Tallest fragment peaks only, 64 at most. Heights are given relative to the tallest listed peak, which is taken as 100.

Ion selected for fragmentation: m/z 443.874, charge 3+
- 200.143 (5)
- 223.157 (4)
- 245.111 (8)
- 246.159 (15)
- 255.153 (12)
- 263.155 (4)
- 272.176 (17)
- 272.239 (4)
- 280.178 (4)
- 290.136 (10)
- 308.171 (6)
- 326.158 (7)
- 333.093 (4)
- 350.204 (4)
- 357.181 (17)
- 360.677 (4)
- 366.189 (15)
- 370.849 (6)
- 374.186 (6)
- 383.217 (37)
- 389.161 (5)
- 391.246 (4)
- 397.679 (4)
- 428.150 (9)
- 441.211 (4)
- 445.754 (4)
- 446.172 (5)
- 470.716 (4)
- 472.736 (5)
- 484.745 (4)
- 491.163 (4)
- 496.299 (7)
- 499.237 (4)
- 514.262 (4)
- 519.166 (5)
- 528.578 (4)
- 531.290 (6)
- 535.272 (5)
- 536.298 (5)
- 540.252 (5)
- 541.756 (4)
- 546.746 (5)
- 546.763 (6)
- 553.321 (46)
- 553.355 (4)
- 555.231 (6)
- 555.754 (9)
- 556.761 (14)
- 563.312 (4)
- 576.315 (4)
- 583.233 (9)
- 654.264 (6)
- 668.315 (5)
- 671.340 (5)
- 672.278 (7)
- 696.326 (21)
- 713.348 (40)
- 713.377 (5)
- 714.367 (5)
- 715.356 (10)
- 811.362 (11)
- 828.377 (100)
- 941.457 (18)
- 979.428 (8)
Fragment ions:
m/z 246.159: y2
m/z 383.217: y3
m/z 496.299: y4
m/z 553.321: y5
m/z 713.348: y6
m/z 357.181: y6^2
m/z 828.377: y7
m/z 366.189: y3-NH3
m/z 536.298: y5-NH3
m/z 696.326: y6-NH3
m/z 811.362: y7-NH3
m/z 308.171: internal GIH
m/z 446.172: internal DC(cam)GI
Peptide: AIWMDC(cam)GIHAR, very strong
Modified residues: carbamidomethylation on C6
Theoretical neutral mass: 1328.6118 Da
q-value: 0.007

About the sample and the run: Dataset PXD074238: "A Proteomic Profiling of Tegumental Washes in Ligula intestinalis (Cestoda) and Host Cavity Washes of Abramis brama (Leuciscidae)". Recorded for this sample: extract: PBS wash with protease inhibitors. Digested with trypsin. Instrument for these spectra: timsTOF Pro.